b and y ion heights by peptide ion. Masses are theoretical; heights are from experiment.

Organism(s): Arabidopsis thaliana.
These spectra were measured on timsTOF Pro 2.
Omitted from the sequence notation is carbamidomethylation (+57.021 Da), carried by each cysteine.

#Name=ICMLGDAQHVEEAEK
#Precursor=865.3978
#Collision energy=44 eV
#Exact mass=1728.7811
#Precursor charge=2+
idx	Ion m/z	Abund	ion
1	274.12	827	b2
2	405.16	644	b3
3	476.24	252	y4
4	575.27	628	b5
5	605.28	145	y5
6	690.29	338	b6
7	704.35	440	y6
8	841.41	999	y7
9	889.39	317	b8
10	969.46	462	y8
11	1026.45	252	b9
12	1040.50	516	y9
13	1212.55	365	y11
14	1325.63	242	y12
15	1454.64	430	b13
16	1456.67	446	y13

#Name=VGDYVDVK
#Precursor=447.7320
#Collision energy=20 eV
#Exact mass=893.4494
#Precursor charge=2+
idx	Ion m/z	Abund	ion
1	246.18	477	y2
2	272.12	521	b3
3	435.19	720	b4
4	623.34	862	y5
5	649.28	314	b6
6	738.37	367	y6
7	748.35	292	b7
8	795.39	999	y7

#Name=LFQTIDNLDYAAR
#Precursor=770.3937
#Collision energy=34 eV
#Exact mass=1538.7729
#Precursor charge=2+
idx	Ion m/z	Abund	ion
1	389.22	633	b3
2	480.26	999	y4
3	490.27	697	b4
4	595.28	747	y5
5	603.35	496	b5
6	708.37	934	y6
7	718.38	503	b6
8	822.41	460	y7
9	832.42	316	b7
10	937.44	589	y8
11	945.50	647	b8
12	1050.52	992	y9
13	1151.57	489	y10
14	1279.63	460	y11

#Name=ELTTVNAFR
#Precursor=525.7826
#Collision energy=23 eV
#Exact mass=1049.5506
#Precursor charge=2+
idx	Ion m/z	Abund	ion
1	393.22	627	y3
2	507.27	700	y4
3	606.34	999	y5
4	707.38	839	y6
5	729.38	467	b7
6	808.43	992	y7

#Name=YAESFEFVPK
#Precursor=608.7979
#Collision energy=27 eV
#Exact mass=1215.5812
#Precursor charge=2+
idx	Ion m/z	Abund	ion
1	235.11	741	b2
2	244.17	999	y2
3	343.23	517	y3
4	364.15	652	b3
5	598.25	666	b5
6	619.34	761	y5
7	727.29	571	b6
8	766.41	659	y6
9	853.45	517	y7
10	874.36	449	b7
11	982.49	578	y8
12	1053.53	557	y9

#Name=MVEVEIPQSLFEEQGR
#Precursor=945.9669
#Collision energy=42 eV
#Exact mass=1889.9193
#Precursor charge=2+
idx	Ion m/z	Abund	ion
1	459.23	236	b4
2	489.24	624	y4
3	588.27	92	b5
4	618.28	362	y5
5	701.35	842	b6
6	765.35	999	y6
7	878.44	449	y7
8	965.47	349	y8
9	1190.58	380	y10

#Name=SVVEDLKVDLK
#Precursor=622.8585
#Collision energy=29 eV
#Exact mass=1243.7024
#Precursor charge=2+
idx	Ion m/z	Abund	ion
1	260.20	844	y2
2	375.22	500	y3
3	415.22	861	b4
4	602.39	870	y5
5	715.47	792	y6
6	830.50	792	y7
7	959.54	999	y8
8	985.52	818	b9
9	1058.61	810	y9

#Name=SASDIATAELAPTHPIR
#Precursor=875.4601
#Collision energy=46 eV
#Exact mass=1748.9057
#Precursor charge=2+
idx	Ion m/z	Abund	ion
1	361.14	748	b4
2	385.26	827	y3
3	474.22	648	b5
4	545.26	655	b6
5	717.34	490	b8
6	720.42	999	y6
7	791.45	695	y7
8	846.38	73	b9
9	904.54	430	y8
10	959.47	463	b10
11	1033.58	390	y9
12	1104.62	139	y10
13	1205.66	192	y11
14	1276.70	695	y12

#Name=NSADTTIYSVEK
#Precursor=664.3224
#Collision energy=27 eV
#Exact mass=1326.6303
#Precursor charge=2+
idx	Ion m/z	Abund	ion
1	375.22	597	y3
2	625.32	877	y5
3	738.40	295	y6
4	839.45	597	y7
5	940.50	546	y8
6	953.42	460	b9
7	1055.53	654	y9
8	1126.56	244	y10
9	1181.53	999	b11

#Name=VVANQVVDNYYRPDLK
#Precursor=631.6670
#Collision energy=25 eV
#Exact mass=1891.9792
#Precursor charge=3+
idx	Ion m/z	Abund	ion
1	270.18	779	b3
2	384.22	638	b4
3	472.28	559	y4
4	512.28	745	b5
5	592.29	999	y9^2
6	611.35	384	b6
7	641.82	937	y10^2
8	691.36	610	y11^2
9	710.42	457	b7
10	755.39	773	y12^2
11	791.44	942	y6
12	812.41	626	y13^2
13	847.93	711	y14^2
14	897.46	801	y15^2
15	1068.55	305	y8

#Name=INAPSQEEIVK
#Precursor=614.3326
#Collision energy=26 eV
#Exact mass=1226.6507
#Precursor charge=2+
idx	Ion m/z	Abund	ion
1	299.17	984	b3
2	617.35	999	y5
3	740.36	698	b7
4	745.41	757	y6
5	832.44	808	y7
6	929.49	463	y8
7	1000.53	73	y9
8	1081.55	389	b10

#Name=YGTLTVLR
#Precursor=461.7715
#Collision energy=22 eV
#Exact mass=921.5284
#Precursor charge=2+
idx	Ion m/z	Abund	ion
1	322.14	999	b3
2	387.27	649	y3
3	435.22	713	b4
4	488.32	700	y4
5	601.40	337	y5
6	702.45	617	y6
7	759.47	687	y7

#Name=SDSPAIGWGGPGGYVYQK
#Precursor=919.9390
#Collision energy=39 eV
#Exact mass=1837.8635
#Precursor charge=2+
idx	Ion m/z	Abund	ion
1	438.23	859	y3
2	458.19	545	b5
3	537.30	694	y4
4	571.27	636	b6
5	814.37	710	b8
6	928.42	999	b10
7	968.48	801	y9
8	1025.47	892	b11
9	1025.51	396	y10
10	1211.58	157	y11
11	1268.61	503	y12